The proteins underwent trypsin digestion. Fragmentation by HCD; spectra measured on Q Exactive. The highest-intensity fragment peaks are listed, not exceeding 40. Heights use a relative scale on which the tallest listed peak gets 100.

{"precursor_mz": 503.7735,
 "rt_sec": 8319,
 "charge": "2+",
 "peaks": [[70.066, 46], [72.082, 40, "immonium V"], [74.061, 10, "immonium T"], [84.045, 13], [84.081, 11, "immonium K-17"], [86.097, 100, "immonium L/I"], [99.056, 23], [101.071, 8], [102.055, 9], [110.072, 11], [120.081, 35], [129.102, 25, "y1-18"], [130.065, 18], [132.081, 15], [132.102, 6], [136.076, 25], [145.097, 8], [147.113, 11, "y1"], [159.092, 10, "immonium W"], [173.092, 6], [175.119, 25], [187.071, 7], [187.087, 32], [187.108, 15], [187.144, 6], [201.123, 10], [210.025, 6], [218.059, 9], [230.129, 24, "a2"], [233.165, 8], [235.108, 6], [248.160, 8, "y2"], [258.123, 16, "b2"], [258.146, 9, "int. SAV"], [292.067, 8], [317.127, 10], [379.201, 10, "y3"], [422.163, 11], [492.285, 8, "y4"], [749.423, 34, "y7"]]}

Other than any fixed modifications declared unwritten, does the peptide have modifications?
No reportable modification.

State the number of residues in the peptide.
The peptide is 9 residues long.

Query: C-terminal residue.
Lysine (K)

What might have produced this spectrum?
AWSAVIMTK (99%)

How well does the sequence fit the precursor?
The computed m/z is 503.7731; the error is therefore +0.7 ppm.

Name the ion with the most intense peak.
m/z 86.097: immonium L/I, the immonium ion of leucine or isoleucine.

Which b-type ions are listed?
b2.